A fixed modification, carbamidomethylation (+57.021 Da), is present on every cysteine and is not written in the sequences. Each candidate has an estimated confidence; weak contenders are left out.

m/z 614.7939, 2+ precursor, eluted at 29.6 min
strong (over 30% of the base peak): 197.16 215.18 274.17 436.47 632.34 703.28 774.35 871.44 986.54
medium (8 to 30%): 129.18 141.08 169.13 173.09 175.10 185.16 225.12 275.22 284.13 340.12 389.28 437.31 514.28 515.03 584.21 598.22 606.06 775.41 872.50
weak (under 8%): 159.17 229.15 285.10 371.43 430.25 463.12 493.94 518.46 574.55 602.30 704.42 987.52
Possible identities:
  EIDPAANEDVR | 0.99
Formula: C50H81N15O21; Monoisotopic mass: 1227.5731 Da; Share of listed intensity explained: 69%; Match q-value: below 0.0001; From protein: Acyl-acyl-carrier protein desaturase DesA2 (desA2, I7GF12); Protein positions: 123-133; Protein's organism: Mycolicibacterium smegmatis; Neutral mass: 1227.573 Da; Order not fixed by the main ion series: E1-I2, N7-E8
Marked peaks: [(175.10, "y1"), (215.18, "a2"), (225.12, "b2-H2O"), (274.17, "y2"), (340.12, "b3-H2O"), (389.28, "y3"), (436.47, "y8(2+)"), (493.94, "y9(2+)"), (606.06, "precursor-H2O(2+)"), (632.34, "y5"), (703.28, "y6"), (704.42, "y6 iso1"), (774.35, "y7"), (775.41, "y7 iso1"), (871.44, "y8"), (872.50, "y8 iso1"), (986.54, "y9"), (987.52, "y9 iso1")]

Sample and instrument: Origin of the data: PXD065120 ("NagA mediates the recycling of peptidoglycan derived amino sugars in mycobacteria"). Biological source: Mycolicibacterium smegmatis. Sample details: material: whole cells; medium: Middlebrook 7H9; time: mid-exponential phase (OD600 0.8); genotype: wild type. The peptides result from digestion with trypsin. Instrument used: Orbitrap Fusion. Fragments were measured at unit resolution, so match them within 0.5 m/z.